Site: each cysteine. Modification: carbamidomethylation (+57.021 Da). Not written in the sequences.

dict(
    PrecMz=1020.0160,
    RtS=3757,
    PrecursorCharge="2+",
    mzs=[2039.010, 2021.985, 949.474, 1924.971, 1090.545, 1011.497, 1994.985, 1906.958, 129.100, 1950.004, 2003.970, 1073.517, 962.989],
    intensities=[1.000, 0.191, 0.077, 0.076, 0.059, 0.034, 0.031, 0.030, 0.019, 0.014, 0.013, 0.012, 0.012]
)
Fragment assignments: 1090.545 y9, 949.474 b8, 1906.958 b16, 1073.517 y9-NH3, 1011.497 precursor-NH3²⁺, 2039.010 precursor
Leading candidate: TRVSNYIDWINSVMARN (low, 60%); alternatively anything else (low, 40%)

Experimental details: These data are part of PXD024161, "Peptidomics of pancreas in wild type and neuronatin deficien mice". Sample origin: Mus musculus. Conditions of this sample: material: pancreas; extract: peptides, guanidine HCl extraction and solid phase extraction, reduced and alkylated. Keep in mind that nobody digested this sample with a protease before measuring it. Spectrometer: Q Exactive.